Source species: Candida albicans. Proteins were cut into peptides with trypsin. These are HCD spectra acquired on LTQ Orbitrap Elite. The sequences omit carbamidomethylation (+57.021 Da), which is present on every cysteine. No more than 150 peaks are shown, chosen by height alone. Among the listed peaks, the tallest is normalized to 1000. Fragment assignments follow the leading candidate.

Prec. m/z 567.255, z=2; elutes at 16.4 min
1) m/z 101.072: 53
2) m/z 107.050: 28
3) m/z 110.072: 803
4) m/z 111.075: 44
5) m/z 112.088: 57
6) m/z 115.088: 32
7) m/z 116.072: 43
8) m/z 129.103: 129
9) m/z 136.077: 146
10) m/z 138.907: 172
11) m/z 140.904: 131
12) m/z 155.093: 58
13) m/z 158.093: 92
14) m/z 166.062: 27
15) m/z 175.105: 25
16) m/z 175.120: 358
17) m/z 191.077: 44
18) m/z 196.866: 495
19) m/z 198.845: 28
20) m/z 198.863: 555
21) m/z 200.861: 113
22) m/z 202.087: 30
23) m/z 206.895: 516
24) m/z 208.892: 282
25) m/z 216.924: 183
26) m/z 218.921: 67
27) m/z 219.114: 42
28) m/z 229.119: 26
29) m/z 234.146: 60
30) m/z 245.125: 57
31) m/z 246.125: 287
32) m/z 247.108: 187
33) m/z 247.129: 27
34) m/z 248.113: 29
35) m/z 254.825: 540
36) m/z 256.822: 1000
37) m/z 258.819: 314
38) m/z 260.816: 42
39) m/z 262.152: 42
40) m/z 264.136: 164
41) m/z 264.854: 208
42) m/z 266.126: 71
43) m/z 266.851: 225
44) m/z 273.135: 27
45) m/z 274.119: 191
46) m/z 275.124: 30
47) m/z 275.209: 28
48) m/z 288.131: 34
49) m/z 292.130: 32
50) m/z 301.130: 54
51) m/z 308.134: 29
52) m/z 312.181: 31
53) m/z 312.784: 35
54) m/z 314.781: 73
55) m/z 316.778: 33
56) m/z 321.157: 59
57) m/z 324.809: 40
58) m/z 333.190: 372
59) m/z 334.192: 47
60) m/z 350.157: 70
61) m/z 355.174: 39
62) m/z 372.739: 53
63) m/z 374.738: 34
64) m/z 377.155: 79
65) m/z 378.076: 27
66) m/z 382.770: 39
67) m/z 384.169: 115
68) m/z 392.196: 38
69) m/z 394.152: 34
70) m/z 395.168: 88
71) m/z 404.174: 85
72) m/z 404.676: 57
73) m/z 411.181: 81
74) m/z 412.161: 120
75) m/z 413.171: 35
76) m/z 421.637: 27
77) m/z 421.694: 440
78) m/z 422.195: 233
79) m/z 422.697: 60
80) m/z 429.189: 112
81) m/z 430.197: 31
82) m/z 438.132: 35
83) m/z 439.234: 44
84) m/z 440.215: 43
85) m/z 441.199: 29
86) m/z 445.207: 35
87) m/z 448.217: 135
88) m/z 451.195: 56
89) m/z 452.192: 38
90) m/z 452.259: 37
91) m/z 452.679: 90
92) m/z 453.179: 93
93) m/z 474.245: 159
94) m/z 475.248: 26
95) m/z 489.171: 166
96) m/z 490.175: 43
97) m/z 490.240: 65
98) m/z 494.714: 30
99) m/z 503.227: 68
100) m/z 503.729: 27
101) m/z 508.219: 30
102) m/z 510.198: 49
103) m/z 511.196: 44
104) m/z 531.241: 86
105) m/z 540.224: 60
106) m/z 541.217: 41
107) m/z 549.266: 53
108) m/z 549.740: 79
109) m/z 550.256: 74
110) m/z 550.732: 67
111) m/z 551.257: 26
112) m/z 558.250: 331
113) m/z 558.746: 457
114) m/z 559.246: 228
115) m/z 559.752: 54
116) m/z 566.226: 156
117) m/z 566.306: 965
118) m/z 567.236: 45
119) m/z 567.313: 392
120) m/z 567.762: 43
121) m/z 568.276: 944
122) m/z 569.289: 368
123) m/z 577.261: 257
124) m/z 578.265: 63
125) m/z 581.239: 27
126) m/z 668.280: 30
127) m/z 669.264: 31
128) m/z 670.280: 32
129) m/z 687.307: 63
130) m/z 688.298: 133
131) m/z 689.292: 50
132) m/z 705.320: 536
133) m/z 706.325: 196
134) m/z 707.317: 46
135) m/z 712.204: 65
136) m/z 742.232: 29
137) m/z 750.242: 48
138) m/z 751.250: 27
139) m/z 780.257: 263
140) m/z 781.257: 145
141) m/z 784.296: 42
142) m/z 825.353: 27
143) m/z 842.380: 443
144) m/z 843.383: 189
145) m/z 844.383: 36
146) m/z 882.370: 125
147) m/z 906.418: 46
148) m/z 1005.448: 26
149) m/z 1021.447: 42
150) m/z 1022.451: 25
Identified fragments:
101.072	a1
110.072	Imm-H
111.075	Imm-H isotope
112.088	Imm-R-NH3
136.077	Imm-Y
158.093	y1-NH3
175.120	y1
245.125	y2-NH3
262.152	y2
264.136	a2
274.119	b2-H2O
275.124	b2-H2O isotope
292.130	b2
333.190	y3
334.192	y3 isotope
395.168	int. HQE
411.181	b3-H2O
412.161	b3-NH3
421.694	y7^2+
422.195	y7^2+ isotope
422.697	y7^2+ 2nd isotope
429.189	b3
430.197	b3 isotope
448.217	y4
494.714	y8-NH3^2+
503.227	y8^2+
503.729	y8^2+ isotope
510.198	int. HQED
540.224	b4-NH3
558.250	prec-H2O^2+
558.746	prec-NH3^2+
559.246	prec-NH3^2+ isotope
559.752	prec-NH3^2+ 2nd isotope
577.261	y5
578.265	y5 isotope
668.280	b5-H2O
669.264	b5-NH3
687.307	y6-H2O
688.298	y6-NH3
705.320	y6
706.325	y6 isotope
784.296	b6-NH3
825.353	y7-NH3
842.380	y7
843.383	y7 isotope
844.383	y7 2nd isotope
1005.448	y8
Best candidate: QYHQEDASR
Estimated confidence: 0.99
Modifications: none
Share of listed intensity explained: 36%
Bond coverage: 8 of 8
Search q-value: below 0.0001
Protein: Uncharacterized protein (CAALFM_CR01300WA, A0A1D8PRX9)
Taxon: Candida albicans
Stretches of unproven order: none